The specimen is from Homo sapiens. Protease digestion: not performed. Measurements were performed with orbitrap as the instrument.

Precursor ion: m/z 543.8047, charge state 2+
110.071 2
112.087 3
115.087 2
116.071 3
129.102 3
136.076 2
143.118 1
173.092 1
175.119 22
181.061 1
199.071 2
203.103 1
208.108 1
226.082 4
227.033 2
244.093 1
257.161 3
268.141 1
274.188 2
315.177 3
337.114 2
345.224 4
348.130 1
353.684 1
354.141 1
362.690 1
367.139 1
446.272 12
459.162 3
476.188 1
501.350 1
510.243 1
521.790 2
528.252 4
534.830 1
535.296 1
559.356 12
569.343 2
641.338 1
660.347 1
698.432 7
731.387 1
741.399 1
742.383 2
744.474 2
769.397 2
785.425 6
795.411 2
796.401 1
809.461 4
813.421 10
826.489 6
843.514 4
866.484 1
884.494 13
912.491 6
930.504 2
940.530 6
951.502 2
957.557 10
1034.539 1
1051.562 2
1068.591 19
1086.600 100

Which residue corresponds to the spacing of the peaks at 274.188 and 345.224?
With a residue mass of 71.037, alanine (A) matches the gap of 71.036.

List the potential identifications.
ENQRITAVR, high, 99%

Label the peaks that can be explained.
112.087 imm. R-NH3; 175.119 y1; 226.082 b2-H2O; 244.093 b2; 257.161 y2-NH3; 274.188 y2; 345.224 y3; 354.141 b3-H2O; 362.690 b6-H2O^2; 446.272 y4; 510.243 b4-H2O; 528.252 b4; 535.296 precursor-NH3^2; 559.356 y5; 641.338 b5; 698.432 y6-NH3; 742.383 b6; 785.425 a7; 795.411 b7-H2O; 796.401 b7-NH3; 813.421 b7; 826.489 y7-NH3; 843.514 y7; 884.494 a8; 912.491 b8; 940.530 y8-NH3; 957.557 y8; 1086.600 precursor

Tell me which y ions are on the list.
y1, y2, y3, y4, y5, y7 and y8.